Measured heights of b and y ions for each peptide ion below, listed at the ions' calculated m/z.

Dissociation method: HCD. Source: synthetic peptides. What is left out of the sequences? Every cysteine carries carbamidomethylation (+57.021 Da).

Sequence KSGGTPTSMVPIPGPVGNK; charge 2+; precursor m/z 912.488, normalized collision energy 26
318.177 12 y3
431.225 20 b5
514.298 4 y5
522.263 3 b11++
571.320 3 y6
668.373 100 y7
697.379 3 y14++
847.398 9 b9
848.440 25 y18++
878.509 50 y9
946.466 47 b10
977.578 9 y10
1156.603 69 b12
1393.751 20 y14

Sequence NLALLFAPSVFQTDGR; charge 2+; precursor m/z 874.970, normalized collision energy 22
228.134 16 b2
232.140 3 y2
299.171 29 b3
347.167 2 y3
412.255 38 b4
448.215 2 y4
525.340 35 b5
576.274 3 y5
672.408 20 b6
723.342 8 y6
725.888 3 y13++
743.445 32 b7
761.407 2 y14++
822.410 1 y7
909.442 3 y8
1006.495 100 y9
1077.532 43 y10
1224.601 51 y11
1337.685 21 y12
1450.769 7 y13
1521.806 4 y14

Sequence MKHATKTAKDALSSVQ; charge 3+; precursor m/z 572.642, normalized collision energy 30
147.076 100 y1
246.145 8 y2
260.143 6 b2
333.177 1 y3
349.194 1 b6++
397.202 3 b3
420.209 1 y4
468.239 3 b4
499.284 1 b9++
556.798 1 b10++
569.286 3 b5
592.316 2 b11++
648.858 8 b12++
660.362 3 y13++
692.374 11 b13++
735.890 27 b14++
785.424 26 b15++
798.429 1 b7
869.466 2 b8
1183.625 1 b11

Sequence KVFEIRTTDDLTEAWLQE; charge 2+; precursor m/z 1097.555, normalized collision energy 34
148.060 10 y1
228.171 11 b2
276.119 45 y2
389.203 27 y3
603.312 25 b10++
659.854 26 b11++
710.378 36 b12++
773.467 11 b6
774.899 77 b13++
810.417 100 b14++
903.457 9 b15++
959.999 31 b16++
1090.589 29 b9
1205.616 37 b10
1318.700 12 b11
1619.828 13 b14

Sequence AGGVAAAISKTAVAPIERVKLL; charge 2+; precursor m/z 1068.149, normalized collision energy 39
129.066 6 b2
186.087 21 b3
285.156 45 b4
356.193 50 b5
427.230 68 b6
498.267 42 b7
628.450 20 y5
967.630 49 y8
1038.667 50 y9
1137.735 32 y10
1208.772 44 y11
1309.820 75 y12
1437.915 25 y13
1524.947 100 y14
1638.031 30 y15
1709.068 21 y16
1780.105 12 y17

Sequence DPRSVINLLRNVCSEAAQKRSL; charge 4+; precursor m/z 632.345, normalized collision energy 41
132.102 7 y1
213.087 1 b2
219.134 4 y2
228.614 1 b4++
252.169 4 y4++
316.198 8 y5++
351.716 27 y6++
369.188 2 b3
375.235 27 y3
387.235 34 y7++
391.711 4 b7++
448.253 3 b8++
451.756 2 y8++
456.220 3 b4
495.272 4 y9++
503.330 75 y4
555.289 11 b5
582.846 44 b10++
631.389 94 y5
639.867 8 b11++
681.843 2 y12++
689.402 8 b12++
702.426 100 y6
759.894 6 y13++
769.417 2 b13++
773.463 71 y7
782.416 5 b7
812.933 5 b14++
816.436 8 y14++
872.978 4 y15++
902.505 14 y8
912.973 2 b16++
929.999 9 y16++
989.537 17 y9
1149.568 2 y10

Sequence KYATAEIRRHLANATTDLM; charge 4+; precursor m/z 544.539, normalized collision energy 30
150.058 56 y1
263.142 6 y2
292.166 2 b2
508.951 2 b13+++
532.630 2 b14+++
535.287 4 b5
566.313 8 b15+++
599.995 5 b16+++
638.338 100 b17+++
651.302 2 y6
664.330 4 b6
676.032 2 b18+++
949.466 4 y9
957.003 57 b17++

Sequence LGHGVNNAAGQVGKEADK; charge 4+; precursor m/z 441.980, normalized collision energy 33
147.113 48 y1
167.092 3 y3++
171.113 18 b2
262.140 22 y2
308.172 14 b3
311.166 3 y9+++
324.172 16 y6++
333.177 27 y3
346.677 15 b7++
365.193 16 b4
373.706 10 y7++
437.735 3 y8++
462.219 23 y4
464.262 20 b5
466.246 78 y9++
501.764 59 y10++
537.283 14 y11++
578.305 32 b6
590.314 10 y5
647.336 100 y6
692.347 40 b7
729.371 3 y15++
746.404 68 y7
874.463 4 y8
931.484 9 y9
1002.521 2 y10